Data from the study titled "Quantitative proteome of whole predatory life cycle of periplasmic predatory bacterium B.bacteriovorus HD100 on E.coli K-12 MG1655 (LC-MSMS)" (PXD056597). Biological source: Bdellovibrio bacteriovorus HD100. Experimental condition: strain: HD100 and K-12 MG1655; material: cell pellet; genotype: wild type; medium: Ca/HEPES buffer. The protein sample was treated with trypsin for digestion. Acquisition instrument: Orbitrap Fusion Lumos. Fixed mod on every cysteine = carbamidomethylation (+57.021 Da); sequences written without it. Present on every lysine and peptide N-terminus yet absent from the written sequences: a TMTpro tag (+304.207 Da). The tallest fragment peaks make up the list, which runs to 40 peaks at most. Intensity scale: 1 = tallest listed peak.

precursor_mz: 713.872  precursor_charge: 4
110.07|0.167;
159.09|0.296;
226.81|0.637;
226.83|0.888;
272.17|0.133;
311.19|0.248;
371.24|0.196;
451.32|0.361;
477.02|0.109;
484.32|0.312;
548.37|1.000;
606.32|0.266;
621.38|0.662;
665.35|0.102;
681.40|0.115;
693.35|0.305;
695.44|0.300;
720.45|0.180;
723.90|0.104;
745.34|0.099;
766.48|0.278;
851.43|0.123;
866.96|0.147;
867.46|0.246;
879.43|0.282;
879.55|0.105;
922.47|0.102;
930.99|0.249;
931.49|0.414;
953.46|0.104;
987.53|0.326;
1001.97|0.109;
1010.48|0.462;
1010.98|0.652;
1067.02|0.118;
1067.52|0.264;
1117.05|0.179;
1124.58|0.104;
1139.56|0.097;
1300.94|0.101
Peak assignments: y2 (272.17) | y3 (371.24) | y4 (484.32) | y5 (621.38) | y5²⁺ (311.19) | y6 (720.45) | y14²⁺ (866.96) | y15²⁺ (930.99) | y16²⁺ (987.53) | b2 (606.32) | b3 (693.35) | b4 (879.43) | b12²⁺ (953.46) | b13²⁺ (1010.48) | b14²⁺ (1067.02) | y15-NH3²⁺ (922.47) | b13-NH3²⁺ (1001.97) | a3 (665.35) | a4 (851.43) | Imm-H (110.07) | Imm-W (159.09) | y14²⁺+i (867.46) | y15²⁺+i (931.49) | b13²⁺+i (1010.98) | b14²⁺+i (1067.52)
Candidates, best first:
1. WDSWLQEQDREQNIVHIVPR - 0.99
PTMs: only the fixed ones; Molecular formula: C121[13C]7H195N35[15N]2O37; Protein match: Transcription-repair-coupling factor (mfd, Q6MGN1); Taxon: Bdellovibrio bacteriovorus; Precursor neutral mass: 2851.459 Da